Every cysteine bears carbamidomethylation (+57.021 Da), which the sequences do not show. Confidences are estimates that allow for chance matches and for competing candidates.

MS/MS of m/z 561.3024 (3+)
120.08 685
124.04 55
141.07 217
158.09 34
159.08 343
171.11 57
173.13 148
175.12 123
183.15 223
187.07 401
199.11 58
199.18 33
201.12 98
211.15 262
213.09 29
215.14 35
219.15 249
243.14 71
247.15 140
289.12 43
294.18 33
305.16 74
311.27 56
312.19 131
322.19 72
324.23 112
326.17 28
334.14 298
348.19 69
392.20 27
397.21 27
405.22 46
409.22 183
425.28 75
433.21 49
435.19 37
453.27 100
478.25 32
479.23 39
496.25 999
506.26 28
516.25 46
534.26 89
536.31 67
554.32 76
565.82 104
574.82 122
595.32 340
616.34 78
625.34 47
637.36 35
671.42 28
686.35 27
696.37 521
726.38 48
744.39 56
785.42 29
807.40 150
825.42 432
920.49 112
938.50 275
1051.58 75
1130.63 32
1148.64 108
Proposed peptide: GEFVTPLLETVSSFR, 99%
Molecular formula: C77H120N18O24
Calculated monoisotopic mass: 1680.8723 Da
Precursor error: +7.8 ppm
Explained intensity: 92%
Protein: Breast cancer anti-estrogen resistance protein 3 (BCAR3, O75815)
Position in protein: 502-516
Peak assignments:
120.08 685 F immonium
124.04 55 unknown
141.07 217 unknown
158.09 34 y1-NH3
159.08 343 a2
171.11 57 int. TP-CO
173.13 148 int. VT-CO
175.12 123 y1
183.15 223 int. PL-CO
187.07 401 b2
199.11 58 int. TP
199.18 33 unknown
201.12 98 int. VT
211.15 262 int. PL
213.09 29 unknown
215.14 35 int. LE-CO
219.15 249 int. FV-CO
243.14 71 int. LE
247.15 140 int. FV
289.12 43 unknown
294.18 33 int. TPL-H2O
305.16 74 y2-NH3
311.27 56 unknown
312.19 131 int. TPL
322.19 72 y2
324.23 112 int. PLL
326.17 28 unknown
334.14 298 b3
348.19 69 int. FVT
392.20 27 y3-NH3
397.21 27 unknown
405.22 46 a4
409.22 183 y3
425.28 75 int. TPLL
433.21 49 b4
435.19 37 unknown
453.27 100 int. PLLE
478.25 32 y4-H2O
479.23 39 y4-NH3
496.25 999 y4
506.26 28 a5
516.25 46 b5-H2O
534.26 89 b5
536.31 67 unknown
554.32 76 int. PLLET
565.82 104 y10-H2O^2+
574.82 122 y10^2+
595.32 340 y5
616.34 78 y11-H2O^2+
625.34 47 y11^2+
637.36 35 unknown
671.42 28 unknown
686.35 27 unknown
696.37 521 y6
726.38 48 b7-H2O
744.39 56 b7
785.42 29 unknown
807.40 150 y7-H2O
825.42 432 y7
920.49 112 y8-H2O
938.50 275 y8
1051.58 75 y9
1130.63 32 y10-H2O
1148.64 108 y10

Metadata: Sample: Homo sapiens. Proteins were cut into peptides with trypsin. Fragmentation was done with HCD.